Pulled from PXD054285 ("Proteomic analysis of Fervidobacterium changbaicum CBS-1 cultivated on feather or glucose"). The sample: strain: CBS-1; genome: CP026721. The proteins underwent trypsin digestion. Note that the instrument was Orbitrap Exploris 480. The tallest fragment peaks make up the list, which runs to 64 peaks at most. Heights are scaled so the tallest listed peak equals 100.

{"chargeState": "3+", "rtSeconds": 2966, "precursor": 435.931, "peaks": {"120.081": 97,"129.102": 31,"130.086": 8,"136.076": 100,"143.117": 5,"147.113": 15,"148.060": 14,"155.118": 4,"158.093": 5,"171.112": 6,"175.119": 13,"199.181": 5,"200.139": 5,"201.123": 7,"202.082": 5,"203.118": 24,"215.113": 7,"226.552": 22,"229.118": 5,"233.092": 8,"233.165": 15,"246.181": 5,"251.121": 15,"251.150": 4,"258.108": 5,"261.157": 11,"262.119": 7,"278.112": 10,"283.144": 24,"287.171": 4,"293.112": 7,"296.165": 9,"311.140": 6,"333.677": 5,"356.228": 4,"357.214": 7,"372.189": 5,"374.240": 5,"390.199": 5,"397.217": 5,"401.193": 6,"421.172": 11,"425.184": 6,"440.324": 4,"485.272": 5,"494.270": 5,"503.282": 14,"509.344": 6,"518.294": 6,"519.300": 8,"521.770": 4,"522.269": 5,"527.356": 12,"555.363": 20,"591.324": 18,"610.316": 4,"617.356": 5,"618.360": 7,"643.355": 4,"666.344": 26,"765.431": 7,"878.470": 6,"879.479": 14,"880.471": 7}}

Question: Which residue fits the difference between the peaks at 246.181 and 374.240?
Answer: The residue mass of glutamine (Q) is 128.059, which matches the gap of 128.059.

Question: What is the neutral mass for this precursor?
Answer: 1304.771 Da, which is the difference m/z − 1.00728 multiplied by 3.

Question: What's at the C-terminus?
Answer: K (lysine).

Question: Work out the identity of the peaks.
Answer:
* 129.10 = y1-H2O
* 130.09 = y1-NH3
* 136.08 = imm Y
* 147.11 = y1
* 155.12 = b3-H2O++
* 246.18 = y2
* 333.68 = y5++
* 356.23 = y3-H2O
* 357.21 = y3-NH3
* 374.24 = y3
* 421.17 = YEQ internal
* 440.32 = b4
* 485.27 = y4-H2O
* 503.28 = y4
* 509.34 = b5-H2O
* 527.36 = b5
* 666.34 = y5

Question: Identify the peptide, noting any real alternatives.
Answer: KVVLSIYEQVK
Estimated confidence: 99%
Close rivals: nothing close

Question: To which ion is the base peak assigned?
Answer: m/z 136.076 = imm Y; the immonium ion of tyrosine.

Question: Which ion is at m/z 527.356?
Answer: m/z 527.356 is labelled b5, which refers to the first 5 residues (KVVLS), charge 1+.

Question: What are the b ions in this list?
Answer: b4 and b5.

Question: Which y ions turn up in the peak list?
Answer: y1, y2, y3, y4 and y5.